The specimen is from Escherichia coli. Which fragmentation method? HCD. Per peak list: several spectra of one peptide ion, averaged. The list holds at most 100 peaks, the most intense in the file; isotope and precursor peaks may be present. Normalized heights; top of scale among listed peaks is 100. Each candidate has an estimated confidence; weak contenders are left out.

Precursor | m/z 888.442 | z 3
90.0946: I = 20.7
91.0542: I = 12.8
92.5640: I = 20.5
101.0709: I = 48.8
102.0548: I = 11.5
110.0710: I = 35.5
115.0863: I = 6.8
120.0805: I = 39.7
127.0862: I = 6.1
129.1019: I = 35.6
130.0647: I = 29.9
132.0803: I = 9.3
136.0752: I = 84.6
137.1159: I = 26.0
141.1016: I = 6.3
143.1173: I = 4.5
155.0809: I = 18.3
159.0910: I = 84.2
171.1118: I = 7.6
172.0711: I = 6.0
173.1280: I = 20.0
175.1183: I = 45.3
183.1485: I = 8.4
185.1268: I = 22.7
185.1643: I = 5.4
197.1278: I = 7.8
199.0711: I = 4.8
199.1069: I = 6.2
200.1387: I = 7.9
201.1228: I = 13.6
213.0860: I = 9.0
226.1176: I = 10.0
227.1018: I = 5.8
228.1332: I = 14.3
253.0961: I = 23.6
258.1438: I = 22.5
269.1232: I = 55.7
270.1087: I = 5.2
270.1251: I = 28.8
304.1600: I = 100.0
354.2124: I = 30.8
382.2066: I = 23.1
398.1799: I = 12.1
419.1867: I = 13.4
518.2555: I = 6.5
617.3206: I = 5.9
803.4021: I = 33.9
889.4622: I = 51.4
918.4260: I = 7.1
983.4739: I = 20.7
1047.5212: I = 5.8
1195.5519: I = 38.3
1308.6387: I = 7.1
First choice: WTQPGNIVTN(+0.98)GAYTLKDWVVN(+0.98)ER [fair] / WTQPGN(+0.98)IVTNGAYTLKDWVVN(+0.98)ER [speculative]
Localization is not certain.
From protein: Periplasmic oligopeptide-binding protein OppA (oppA, P23843)
Species: Escherichia coli
Annotation, assuming the first: 101.07 [immonium Q] | 102.05 [immonium E] | 136.08 [immonium Y] | 159.09 [immonium W] | 175.12 [y1] | 269.12 [internal-PGN] | 304.16 [y2] | 382.21 [internal-PGNI] | 398.18 [b3-H2O] | 419.19 [y3] | 518.26 [y4] | 617.32 [y5] | 803.40 [y6] | 918.43 [y7] | 1047.52 [y18++]